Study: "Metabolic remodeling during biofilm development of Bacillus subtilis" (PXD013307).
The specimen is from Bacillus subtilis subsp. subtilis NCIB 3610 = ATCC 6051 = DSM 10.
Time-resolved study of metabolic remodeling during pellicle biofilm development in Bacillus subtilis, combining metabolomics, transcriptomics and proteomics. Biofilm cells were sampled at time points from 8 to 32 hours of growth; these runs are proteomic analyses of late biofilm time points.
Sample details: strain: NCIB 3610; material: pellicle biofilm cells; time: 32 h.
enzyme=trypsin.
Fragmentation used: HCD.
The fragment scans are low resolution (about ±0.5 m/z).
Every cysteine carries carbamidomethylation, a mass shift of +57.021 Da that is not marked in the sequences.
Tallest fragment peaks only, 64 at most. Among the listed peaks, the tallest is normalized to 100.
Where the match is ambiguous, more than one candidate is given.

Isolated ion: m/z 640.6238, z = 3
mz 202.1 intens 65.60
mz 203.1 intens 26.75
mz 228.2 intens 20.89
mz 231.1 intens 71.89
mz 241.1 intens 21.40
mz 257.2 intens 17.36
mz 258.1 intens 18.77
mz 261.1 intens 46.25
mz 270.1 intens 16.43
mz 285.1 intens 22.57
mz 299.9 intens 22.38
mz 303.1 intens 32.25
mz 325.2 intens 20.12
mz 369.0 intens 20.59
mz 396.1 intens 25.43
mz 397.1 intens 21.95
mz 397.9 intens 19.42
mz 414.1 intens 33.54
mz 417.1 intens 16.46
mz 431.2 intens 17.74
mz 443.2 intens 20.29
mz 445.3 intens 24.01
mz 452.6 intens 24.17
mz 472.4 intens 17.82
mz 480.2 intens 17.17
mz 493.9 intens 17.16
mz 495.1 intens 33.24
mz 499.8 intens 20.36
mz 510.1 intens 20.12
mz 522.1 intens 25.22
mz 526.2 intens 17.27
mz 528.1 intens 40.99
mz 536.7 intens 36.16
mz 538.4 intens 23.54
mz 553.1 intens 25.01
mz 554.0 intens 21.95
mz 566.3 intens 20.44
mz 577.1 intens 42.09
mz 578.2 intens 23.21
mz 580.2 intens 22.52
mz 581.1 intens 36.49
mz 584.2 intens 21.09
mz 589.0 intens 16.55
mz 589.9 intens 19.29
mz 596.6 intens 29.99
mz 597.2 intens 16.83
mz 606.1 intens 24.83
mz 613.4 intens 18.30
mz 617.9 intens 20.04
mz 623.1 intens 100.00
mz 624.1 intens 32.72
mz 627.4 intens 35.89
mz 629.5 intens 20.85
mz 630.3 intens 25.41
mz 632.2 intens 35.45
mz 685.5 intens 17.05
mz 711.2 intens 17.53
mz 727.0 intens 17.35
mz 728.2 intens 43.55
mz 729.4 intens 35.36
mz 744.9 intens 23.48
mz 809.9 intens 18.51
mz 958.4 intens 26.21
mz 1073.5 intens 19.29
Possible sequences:
1. SNTETESVNTETQTHNK	almost certain, 99%
Calculated mass: 1918.8504 Da | Matched intensity: 26% | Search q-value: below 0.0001 | Taxon: Bacillus subtilis
Labelled peaks: 261.1 -> y2, 627.4 -> y5, 728.2 -> y6, 958.4 -> y8, 480.2 -> y8++, 536.7 -> y9++, 630.3 -> y11++, 744.9 -> y13++, 202.1 -> b2, 303.1 -> b3, 596.6 -> b11++, 285.1 -> b3-H2O, 414.1 -> b4-H2O, 711.2 -> b13++ or y6-NH3